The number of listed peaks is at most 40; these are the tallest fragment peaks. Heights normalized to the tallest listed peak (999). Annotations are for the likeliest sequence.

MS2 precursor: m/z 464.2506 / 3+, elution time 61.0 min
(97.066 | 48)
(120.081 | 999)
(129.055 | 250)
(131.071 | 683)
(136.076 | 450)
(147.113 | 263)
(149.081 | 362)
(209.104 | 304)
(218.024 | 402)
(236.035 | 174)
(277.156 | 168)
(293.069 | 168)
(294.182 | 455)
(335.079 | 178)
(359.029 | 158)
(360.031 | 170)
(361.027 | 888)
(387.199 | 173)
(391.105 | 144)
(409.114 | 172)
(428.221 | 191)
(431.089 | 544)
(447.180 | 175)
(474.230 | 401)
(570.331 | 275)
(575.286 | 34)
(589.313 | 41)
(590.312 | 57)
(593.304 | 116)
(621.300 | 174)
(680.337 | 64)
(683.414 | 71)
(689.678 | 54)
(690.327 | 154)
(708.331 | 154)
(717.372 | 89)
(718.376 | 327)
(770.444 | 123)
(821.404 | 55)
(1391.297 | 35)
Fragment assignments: 120.081 is imm. F | 294.182 is y_2 | 136.076 is imm. Y | 474.230 is b_4 | 570.331 is y_4 | 147.113 is y_1 | 621.300 is b_5 | 387.199 is b_3 | 277.156 is y_2-17 | 708.331 is b_6 | 690.327 is b_6-18 | 770.444 is y_6 | 593.304 is a_5 | 683.414 is y_5 | 680.337 is a_6 | 821.404 is b_7
Proposed peptide: RTESFSLYIFK
Reliability: 99%
Modifications: none
Formula: C66H99N15O18
Precursor error: +0.5 ppm
Matched intensity: 42%
Bonds covered: 7 of 10
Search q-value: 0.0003
From protein: Histone H2B (PF3D7_0714000, Q8IBV7)
Residues: 30-40
Protein's organism: Plasmodium falciparum
Neutral mass: 1389.730 Da

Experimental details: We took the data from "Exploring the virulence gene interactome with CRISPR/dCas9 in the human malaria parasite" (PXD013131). The origin of the sample is Plasmodium falciparum 3D7. Recorded for this sample: strain: 3D7. Protein cleavage by trypsin. Mass spectrometer Q Exactive HF-X, fragmentation HCD.